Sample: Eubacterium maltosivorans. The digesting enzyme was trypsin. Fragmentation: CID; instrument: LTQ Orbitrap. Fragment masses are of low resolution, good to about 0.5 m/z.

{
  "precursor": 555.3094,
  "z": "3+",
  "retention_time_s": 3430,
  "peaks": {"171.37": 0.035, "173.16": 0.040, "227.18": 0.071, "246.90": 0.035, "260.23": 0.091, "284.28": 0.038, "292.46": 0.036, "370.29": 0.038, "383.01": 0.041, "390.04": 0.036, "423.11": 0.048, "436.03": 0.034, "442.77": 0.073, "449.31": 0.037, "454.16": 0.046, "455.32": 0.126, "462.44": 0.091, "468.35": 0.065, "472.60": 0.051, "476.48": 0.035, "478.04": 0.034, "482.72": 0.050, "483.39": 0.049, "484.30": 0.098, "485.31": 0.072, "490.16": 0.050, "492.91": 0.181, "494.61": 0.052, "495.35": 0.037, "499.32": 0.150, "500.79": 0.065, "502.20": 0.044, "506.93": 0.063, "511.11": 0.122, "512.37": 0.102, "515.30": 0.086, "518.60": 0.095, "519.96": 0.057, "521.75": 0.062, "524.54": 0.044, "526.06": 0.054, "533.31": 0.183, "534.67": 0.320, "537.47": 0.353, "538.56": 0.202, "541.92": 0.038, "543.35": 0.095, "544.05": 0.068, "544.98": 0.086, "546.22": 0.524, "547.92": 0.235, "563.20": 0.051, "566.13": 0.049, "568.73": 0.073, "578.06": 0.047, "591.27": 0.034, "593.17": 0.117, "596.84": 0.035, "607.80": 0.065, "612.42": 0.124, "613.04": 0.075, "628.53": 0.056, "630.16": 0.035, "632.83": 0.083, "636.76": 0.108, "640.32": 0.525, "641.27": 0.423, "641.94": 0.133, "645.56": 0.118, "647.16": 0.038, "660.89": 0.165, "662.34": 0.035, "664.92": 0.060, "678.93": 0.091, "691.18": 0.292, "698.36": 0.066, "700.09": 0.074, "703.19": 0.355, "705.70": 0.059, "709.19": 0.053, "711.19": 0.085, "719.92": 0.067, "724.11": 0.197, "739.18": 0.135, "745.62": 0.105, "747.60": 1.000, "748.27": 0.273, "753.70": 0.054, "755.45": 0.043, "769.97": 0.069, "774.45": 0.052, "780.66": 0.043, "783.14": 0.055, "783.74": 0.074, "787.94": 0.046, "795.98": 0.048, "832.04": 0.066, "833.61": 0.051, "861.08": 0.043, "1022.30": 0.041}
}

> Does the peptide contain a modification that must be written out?
No modifications to list.

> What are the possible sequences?
  VALVPDHFAPNKDIK: 90%

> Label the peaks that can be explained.
y2 = 260.23, b3 = 284.28, b5-18 = 462.44, b10-18^2 = 515.30, y10^2 = 593.17, b12^2 = 645.56, y12^2 = 691.18, b13^2 = 703.19, y13^2 = 747.60

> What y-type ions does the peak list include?
y2, y10, y12 and y13.

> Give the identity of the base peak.
m/z 747.60, ion y13^2, the last 13 residues (LVPDHFAPNKDIK), charge 2+.

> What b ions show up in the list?
b3, b12 and b13.